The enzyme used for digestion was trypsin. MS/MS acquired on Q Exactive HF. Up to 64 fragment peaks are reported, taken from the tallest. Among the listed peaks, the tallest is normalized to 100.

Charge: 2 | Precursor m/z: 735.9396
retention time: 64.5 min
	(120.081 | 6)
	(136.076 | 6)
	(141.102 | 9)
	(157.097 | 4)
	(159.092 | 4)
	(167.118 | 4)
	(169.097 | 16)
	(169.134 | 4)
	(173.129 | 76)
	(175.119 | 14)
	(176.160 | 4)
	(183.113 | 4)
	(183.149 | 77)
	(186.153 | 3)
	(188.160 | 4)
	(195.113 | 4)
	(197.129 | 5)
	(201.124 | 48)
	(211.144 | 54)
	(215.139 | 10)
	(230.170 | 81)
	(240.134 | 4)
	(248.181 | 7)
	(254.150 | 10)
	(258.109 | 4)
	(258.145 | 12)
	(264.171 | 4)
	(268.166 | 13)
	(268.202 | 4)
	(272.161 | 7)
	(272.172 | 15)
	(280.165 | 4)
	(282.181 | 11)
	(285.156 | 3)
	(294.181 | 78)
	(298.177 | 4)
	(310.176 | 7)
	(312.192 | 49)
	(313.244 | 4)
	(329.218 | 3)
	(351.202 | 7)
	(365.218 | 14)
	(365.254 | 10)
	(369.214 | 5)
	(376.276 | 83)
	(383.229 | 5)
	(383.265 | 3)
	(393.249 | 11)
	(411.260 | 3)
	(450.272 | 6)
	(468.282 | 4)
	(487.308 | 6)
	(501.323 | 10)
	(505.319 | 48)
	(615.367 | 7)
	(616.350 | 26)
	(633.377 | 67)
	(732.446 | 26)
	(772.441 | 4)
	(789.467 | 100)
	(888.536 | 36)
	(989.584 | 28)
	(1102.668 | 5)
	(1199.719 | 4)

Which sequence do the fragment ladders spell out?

The 2+ precursor at m/z 735.9396 corresponds to a neutral mass of 1469.865 Da.

y series, read from the C-terminus, beginning at water plus a proton (19.018):
y1 376.276: +357.258 = K(+229.16)
y2 505.319: +129.043 = E
y3 633.377: +128.058 = Q
y4 732.446: +99.069 = V
y5 789.467: +57.021 = G
y6 888.536: +99.069 = V
y7 989.584: +101.048 = T
y8 1102.668: +113.084 = L/I
y9 1199.719: +97.051 = P
Going from the last y ion to the whole peptide (MH+): 271.15 = a gap, not read here

b-ion series, N-terminus onward, starting at 1.007 (a proton):
b2 201.124: +200.117 = possibly L/I + S, or T + V (order not shown)
b3 272.161: +71.037 = A
b4 369.214: +97.053 = P

Sequence with mass gaps: {200.117}APLTVGVQEK(tmt). L = Leu or Ile.

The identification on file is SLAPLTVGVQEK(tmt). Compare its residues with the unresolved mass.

- SL: calculated 200.116, observed 200.117
The whole peptide comes to 1469.866 Da, against 1469.865 measured.

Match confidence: 99%
Ions assigned: {"141.102": "int AP-CO", "157.097": "int VG", "169.097": "int AP", "173.129": "a(2)+", "183.113": "b(2)-H2O+", "183.149": "int PL-CO", "197.129": "int LT-H2O", "201.124": "b(2)+", "211.144": "int PL", "215.139": "int LT", "230.170": "whole tag", "240.134": "int TVG-H2O", "254.150": "b(3)-H2O+", "258.109": "int QE", "258.145": "int TVG", "272.161": "b(3)+", "282.181": "int LAP", "285.156": "int GVQ", "294.181": "int PLT-H2O", "312.192": "int PLT", "351.202": "b(4)-H2O+", "369.214": "b(4)+", "376.276": "y(1)+", "383.229": "int APLT", "411.260": "int PLTV", "468.282": "int PLTVG", "487.308": "y(2)-H2O+", "505.319": "y(2)+", "615.367": "y(3)-H2O+", "616.350": "y(3)-NH3+", "633.377": "y(3)+", "732.446": "y(4)+", "772.441": "y(5)-NH3+", "789.467": "y(5)+", "888.536": "y(6)+", "989.584": "y(7)+", "1102.668": "y(8)+", "1199.719": "y(9)+"}